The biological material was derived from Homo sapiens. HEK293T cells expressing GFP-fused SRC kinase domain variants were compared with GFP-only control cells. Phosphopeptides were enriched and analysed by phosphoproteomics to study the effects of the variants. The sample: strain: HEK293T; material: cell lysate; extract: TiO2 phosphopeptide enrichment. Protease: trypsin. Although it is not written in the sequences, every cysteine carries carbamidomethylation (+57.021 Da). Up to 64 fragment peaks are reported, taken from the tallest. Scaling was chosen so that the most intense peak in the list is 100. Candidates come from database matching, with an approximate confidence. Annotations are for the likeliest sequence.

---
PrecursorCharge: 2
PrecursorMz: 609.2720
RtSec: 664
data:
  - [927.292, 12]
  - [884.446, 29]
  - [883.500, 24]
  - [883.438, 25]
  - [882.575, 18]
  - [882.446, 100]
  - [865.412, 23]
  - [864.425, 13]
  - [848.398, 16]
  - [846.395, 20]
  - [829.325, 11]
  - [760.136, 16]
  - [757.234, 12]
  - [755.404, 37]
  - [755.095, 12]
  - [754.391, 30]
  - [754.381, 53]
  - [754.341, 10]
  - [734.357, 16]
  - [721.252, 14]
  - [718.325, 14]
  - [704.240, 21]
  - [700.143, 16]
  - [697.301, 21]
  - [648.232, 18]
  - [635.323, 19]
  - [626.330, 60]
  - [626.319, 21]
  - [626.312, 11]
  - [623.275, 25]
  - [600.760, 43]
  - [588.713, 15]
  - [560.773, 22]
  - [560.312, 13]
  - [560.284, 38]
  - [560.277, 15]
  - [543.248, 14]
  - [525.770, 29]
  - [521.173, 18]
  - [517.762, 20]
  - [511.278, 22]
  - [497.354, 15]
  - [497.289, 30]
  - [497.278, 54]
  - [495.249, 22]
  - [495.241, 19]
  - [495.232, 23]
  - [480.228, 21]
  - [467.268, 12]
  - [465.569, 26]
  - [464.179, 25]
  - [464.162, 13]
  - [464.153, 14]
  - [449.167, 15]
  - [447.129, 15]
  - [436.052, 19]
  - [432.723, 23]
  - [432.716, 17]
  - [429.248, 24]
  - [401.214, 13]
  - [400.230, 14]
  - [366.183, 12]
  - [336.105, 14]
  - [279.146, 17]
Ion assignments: 400.230 = y3+ +PQR, 497.278 = y4+ +P, 626.330 = y5+ +E, 754.381 = y6+ +Q, 882.446 = y7+ +Q, 525.770 = y9++ +PA, 464.153 = b4+, 721.252 = b6+ +QE, 864.425 = y7-H2O+, 865.412 = y7-NH3+, 432.723 = y7-H2O++, 366.183 = b4-H3PO4+, 447.129 = b4-NH3+, 623.275 = b6-H3PO4+, 704.240 = b6-NH3+, 560.277 = precursor-H3PO4++, 600.760 = precursor-NH3++
Proposed sequence: S[Phospho]PAQQEPPQR
Confidence: 0.99
Calculated mass: 1216.5238 Da | Precursor error: +4.7 ppm | Share of listed intensity explained: 37% | Bond coverage: 6 of 9 | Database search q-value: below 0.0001 | Taxon: Homo sapiens | Measured neutral mass: 1216.529 Da